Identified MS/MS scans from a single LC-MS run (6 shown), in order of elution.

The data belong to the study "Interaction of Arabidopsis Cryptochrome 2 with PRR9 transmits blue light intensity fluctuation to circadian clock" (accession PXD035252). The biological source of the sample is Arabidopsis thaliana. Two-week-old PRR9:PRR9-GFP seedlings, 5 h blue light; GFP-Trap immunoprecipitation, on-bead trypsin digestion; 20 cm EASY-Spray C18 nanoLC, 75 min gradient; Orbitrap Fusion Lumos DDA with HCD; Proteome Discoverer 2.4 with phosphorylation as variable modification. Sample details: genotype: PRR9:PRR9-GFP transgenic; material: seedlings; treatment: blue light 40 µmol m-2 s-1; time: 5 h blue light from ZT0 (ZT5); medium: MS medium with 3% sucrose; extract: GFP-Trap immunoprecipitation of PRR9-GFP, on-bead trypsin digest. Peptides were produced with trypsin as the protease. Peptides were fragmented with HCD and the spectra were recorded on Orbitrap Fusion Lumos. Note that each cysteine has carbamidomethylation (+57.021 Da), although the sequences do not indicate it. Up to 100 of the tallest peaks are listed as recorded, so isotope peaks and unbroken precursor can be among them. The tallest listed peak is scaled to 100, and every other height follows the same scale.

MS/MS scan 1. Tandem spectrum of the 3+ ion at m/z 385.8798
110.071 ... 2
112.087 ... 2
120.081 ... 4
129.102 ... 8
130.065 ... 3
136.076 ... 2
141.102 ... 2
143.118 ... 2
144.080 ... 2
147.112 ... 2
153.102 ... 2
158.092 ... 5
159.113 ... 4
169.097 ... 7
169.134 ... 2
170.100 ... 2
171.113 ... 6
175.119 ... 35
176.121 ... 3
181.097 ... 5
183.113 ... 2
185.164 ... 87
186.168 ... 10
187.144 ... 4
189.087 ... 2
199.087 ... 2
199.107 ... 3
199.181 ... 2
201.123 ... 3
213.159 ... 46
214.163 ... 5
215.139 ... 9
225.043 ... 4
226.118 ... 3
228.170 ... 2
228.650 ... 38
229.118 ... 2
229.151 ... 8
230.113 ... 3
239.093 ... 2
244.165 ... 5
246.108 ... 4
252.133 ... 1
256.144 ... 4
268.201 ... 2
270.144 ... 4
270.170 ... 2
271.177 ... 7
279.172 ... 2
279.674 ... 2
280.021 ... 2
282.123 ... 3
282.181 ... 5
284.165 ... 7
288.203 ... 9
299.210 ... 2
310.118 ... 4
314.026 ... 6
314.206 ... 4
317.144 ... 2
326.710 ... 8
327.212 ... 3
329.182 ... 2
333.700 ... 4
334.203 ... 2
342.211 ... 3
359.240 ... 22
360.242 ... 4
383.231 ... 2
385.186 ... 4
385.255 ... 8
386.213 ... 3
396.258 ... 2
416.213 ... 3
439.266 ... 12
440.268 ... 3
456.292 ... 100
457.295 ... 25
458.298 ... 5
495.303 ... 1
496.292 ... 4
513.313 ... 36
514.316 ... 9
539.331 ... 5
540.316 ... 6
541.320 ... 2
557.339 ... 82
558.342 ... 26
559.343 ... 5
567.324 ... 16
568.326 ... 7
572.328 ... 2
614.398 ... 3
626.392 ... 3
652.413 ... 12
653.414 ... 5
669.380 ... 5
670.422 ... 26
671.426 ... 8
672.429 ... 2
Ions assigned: imm H = 110.07, imm R-NH3 = 112.09, imm F = 120.08, a2 = 143.12, b2-H2O = 153.10, y1-NH3 = 158.09, b2 = 171.11, y1 = 175.12, y1 13C = 176.12, y2-NH3 = 271.18, y2 = 288.20, y4 = 572.33, y5 = 669.38
Sequences that fit:
1) LGNTTPHFIR | 90%
Mass error: -1.8 ppm
Probably co-isolated: VLTPALR [z=2] - b2 = 213.16, b3 = 314.21, y3 = 359.24, y4 = 456.29, y5 = 557.34, y6 = 670.42

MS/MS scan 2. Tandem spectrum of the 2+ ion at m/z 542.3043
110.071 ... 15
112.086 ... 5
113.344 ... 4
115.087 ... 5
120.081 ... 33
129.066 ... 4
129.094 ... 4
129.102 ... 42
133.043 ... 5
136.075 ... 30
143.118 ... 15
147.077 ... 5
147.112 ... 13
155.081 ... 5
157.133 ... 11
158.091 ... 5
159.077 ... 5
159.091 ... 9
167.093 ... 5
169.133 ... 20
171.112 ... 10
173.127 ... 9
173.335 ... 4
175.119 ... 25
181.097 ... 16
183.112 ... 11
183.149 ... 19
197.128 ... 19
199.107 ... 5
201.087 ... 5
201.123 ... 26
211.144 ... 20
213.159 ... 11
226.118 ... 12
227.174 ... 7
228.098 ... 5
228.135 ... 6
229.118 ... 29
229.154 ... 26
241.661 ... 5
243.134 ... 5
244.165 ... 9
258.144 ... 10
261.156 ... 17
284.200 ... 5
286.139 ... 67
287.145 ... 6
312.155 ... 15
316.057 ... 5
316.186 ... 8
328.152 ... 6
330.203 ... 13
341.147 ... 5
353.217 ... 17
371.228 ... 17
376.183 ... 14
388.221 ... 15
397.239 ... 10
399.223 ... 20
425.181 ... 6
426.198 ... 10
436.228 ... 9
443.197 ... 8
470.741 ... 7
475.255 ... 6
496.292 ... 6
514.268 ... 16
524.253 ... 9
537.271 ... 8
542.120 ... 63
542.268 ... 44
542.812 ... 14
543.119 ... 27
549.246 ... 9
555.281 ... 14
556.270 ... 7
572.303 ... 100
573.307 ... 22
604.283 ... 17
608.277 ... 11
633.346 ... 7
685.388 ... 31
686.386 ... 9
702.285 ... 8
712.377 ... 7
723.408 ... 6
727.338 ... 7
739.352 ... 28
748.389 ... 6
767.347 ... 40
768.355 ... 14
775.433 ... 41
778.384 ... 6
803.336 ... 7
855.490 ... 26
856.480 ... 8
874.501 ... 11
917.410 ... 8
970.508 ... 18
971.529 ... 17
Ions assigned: y1-H2O = 129.10, y1 = 147.11, a2 = 201.12, b2 = 229.12, a3 = 258.14, y2 = 261.16, b3 = 286.14, b3 13C = 287.15, int(PVD) = 312.16, a4 = 371.23, y3 = 376.18, b4 = 399.22, int(PVDN) = 426.20, y4 = 475.26, y5-NH3 = 555.28, y5 = 572.30, y5 13C = 573.31, y6 = 685.39, y6 13C = 686.39, y8 = 855.49
Sequences that fit:
1) IDGLLPVDNK | 99%
Mass error: -2.9 ppm

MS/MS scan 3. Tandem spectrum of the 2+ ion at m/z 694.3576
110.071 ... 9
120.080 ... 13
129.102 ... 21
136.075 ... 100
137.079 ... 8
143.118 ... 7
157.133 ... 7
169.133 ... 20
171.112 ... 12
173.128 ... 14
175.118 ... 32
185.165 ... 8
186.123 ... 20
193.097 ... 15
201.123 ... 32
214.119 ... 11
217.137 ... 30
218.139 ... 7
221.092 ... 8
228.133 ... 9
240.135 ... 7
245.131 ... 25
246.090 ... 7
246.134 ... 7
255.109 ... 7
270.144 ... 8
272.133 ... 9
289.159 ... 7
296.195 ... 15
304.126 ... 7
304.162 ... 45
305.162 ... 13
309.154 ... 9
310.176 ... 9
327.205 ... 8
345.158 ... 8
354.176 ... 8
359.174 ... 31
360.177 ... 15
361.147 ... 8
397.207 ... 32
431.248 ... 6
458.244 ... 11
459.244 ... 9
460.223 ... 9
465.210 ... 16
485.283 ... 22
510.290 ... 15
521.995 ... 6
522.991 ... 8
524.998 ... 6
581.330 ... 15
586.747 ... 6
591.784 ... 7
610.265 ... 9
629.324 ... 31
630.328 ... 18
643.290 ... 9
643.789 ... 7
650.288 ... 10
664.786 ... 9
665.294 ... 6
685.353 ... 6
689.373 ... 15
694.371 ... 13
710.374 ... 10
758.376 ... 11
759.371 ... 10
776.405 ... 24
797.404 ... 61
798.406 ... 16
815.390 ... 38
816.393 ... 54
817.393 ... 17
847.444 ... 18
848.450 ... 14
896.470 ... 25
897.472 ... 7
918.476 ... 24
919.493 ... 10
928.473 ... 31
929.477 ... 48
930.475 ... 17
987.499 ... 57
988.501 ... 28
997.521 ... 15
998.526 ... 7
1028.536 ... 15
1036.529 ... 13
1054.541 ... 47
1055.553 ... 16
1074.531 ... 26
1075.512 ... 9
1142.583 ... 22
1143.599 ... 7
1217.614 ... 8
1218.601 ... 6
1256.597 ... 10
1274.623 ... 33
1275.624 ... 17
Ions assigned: y1-H2O = 129.10, imm Y = 136.08, imm Y 13C = 137.08, a2 = 143.12, b2 = 171.11, y2 = 310.18, y3 = 397.21, y4 = 510.29, y5 = 581.33, p-H2O++ = 685.35, y6 = 710.37, y7 = 797.40, y7 13C = 798.41, y8 = 896.47, y8 13C = 897.47, y9 = 997.52, y9 13C = 998.53, y10-H2O = 1036.53, y10 = 1054.54, y11 = 1217.61, y12 = 1274.62, y12 13C = 1275.62
Sequences that fit:
1) IGYGTVSEALSYK | 99%
Mass error: -1.8 ppm
Probably co-isolated: IMNVLGEPIDER [z=2] - y1 = 175.12, b2 = 245.13, y2 = 304.16, b3 = 359.17, b4 = 458.24, y5 = 629.32, y7 = 815.39, y8 = 928.47

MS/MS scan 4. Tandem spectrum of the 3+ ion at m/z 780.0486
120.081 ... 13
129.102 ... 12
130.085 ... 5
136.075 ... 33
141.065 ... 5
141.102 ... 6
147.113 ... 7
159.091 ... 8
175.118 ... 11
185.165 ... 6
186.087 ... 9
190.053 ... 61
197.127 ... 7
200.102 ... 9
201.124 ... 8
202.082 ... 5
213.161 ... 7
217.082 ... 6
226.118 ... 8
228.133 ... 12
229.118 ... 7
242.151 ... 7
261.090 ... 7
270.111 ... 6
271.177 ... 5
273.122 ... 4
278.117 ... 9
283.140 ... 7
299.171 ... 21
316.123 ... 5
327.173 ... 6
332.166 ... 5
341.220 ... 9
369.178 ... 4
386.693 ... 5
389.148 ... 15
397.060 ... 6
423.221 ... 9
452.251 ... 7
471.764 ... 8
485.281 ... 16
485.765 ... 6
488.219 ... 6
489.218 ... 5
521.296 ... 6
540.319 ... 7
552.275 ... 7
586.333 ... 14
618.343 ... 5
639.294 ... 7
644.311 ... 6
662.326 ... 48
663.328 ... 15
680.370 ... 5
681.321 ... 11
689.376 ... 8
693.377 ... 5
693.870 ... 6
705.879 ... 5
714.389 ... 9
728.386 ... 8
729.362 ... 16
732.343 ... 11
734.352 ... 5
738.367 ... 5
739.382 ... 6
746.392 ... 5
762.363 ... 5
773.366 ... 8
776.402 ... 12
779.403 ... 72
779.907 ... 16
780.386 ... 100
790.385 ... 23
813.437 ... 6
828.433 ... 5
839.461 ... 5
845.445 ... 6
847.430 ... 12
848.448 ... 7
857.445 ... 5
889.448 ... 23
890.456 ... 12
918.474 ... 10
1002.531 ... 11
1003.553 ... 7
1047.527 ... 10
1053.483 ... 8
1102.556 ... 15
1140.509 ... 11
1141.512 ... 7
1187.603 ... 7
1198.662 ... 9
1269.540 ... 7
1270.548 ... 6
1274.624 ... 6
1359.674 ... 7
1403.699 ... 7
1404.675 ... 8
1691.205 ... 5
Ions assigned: imm F = 120.08, y1-H2O = 129.10, y1-NH3 = 130.09, y1 = 147.11, y3 = 423.22, b8++ = 485.77, y4 = 552.28, y5 = 639.29, b6 = 728.39, y13-H2O++ = 732.34, y6 = 738.37, b7 = 857.45, y9 = 1053.48, y10 = 1140.51, y10 13C = 1141.51, y11 = 1269.54, y11 13C = 1270.55
Sequences that fit:
1) KENKIDELVESGEEVSEFEK | 90%
Mass error: +0.7 ppm

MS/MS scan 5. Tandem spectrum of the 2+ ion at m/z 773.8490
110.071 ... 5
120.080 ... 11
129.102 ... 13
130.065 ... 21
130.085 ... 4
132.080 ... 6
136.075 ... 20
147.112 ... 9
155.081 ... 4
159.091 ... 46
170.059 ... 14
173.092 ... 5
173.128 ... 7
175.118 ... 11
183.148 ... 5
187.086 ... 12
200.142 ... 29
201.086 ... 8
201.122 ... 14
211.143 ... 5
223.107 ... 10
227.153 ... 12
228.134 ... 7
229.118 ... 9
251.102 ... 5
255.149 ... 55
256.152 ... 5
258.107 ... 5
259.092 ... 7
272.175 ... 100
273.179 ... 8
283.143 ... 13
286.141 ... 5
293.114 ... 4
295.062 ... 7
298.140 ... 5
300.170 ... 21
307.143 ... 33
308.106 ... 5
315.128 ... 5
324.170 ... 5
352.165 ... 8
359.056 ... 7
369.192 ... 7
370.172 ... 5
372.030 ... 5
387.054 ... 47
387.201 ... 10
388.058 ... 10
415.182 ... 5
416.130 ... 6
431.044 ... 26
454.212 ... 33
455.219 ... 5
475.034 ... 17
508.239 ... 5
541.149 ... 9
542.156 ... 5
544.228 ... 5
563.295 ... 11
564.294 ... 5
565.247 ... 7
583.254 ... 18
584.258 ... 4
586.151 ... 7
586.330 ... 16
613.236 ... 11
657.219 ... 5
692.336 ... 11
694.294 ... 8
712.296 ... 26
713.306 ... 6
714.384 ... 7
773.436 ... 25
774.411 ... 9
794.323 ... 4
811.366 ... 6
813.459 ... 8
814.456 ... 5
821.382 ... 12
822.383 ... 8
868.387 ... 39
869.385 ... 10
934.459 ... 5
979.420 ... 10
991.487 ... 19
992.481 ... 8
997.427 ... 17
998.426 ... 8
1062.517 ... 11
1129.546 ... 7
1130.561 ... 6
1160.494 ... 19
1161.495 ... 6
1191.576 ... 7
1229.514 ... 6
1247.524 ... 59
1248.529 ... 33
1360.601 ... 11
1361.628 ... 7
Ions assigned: imm F = 120.08, y1-H2O = 129.10, y1-NH3 = 130.09, imm Y = 136.08, y1 = 147.11, imm W = 159.09, int(LS-CO) = 173.13, int(LS) = 201.12, int(SY-CO) = 223.11, int(VE) = 229.12, int(SY) = 251.10, int(EE) = 259.09, a2 = 272.18, a2 13C = 273.18, int(EGV) = 286.14, int(YE) = 293.11, b2 = 300.17, y2 = 307.14, int(FC) = 308.11, b3-H2O = 369.19, b3 = 387.20, int(EGVE) = 415.18, y3 = 454.21, y3 13C = 455.22, y4-H2O = 565.25, y4 = 583.25, y4 13C = 584.26, y5 = 712.30, y6 = 811.37, y7 = 868.39, y7 13C = 869.39, y8-H2O = 979.42, y8 = 997.43, y8 13C = 998.43, y9 = 1160.49, y9 13C = 1161.50, y10-H2O = 1229.51, y10 = 1247.52, y10 13C = 1248.53, y11 = 1360.60
Sequences that fit:
1) WLSYEGVEEFCK | 99%
Mass error: +1.6 ppm

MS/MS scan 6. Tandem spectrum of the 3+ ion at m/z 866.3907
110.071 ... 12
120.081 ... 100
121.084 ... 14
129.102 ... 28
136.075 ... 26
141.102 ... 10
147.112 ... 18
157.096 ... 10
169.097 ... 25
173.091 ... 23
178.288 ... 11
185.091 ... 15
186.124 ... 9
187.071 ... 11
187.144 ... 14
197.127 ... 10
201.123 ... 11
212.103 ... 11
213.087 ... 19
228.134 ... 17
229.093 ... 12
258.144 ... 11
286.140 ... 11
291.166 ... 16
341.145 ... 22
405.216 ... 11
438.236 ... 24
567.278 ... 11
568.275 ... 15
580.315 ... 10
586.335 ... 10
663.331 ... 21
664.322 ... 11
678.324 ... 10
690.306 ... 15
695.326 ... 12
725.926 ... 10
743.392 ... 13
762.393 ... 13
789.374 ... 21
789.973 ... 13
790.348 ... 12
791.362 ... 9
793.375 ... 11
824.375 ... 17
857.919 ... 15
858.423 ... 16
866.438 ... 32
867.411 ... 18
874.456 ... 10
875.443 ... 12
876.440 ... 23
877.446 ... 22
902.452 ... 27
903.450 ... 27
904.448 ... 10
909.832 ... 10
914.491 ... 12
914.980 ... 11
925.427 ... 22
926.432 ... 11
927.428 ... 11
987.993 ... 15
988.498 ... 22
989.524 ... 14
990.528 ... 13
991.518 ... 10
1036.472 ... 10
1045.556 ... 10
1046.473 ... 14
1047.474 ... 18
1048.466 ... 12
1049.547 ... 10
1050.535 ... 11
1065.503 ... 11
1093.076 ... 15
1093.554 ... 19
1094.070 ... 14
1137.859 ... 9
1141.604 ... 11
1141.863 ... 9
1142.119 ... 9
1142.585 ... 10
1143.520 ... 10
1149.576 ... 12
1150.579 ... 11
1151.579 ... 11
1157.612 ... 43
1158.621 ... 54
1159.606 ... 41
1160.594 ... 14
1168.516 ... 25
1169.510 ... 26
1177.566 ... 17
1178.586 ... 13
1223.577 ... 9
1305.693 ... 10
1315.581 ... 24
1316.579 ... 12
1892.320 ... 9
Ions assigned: imm F = 120.08, imm F 13C = 121.08, y1-H2O = 129.10, y1 = 147.11, b2 = 187.07, a3 = 258.14, b3 = 286.14, y3 = 291.17, int(PDQ) = 341.15, y4 = 438.24, y5 = 567.28, int(PDQIN) = 568.28, y7 = 824.38, y8 = 925.43, y8 13C = 926.43, y8 13C2 = 927.43, y18-H2O++ = 1046.47, y10 = 1168.52, b11 = 1169.51, y11 = 1315.58, y11 13C = 1316.58
Sequences that fit:
1) ADVSDPDQINNLFDQTEQEFGSK | 99%
Mass error: -2.4 ppm
Probably co-isolated: LYQMQQNGTLLFPAINVNDSVTK [z=3] - b3 = 405.22, y6 = 663.33, y8 = 876.44, y9 = 989.52, y11 = 1157.61, b10 = 1177.57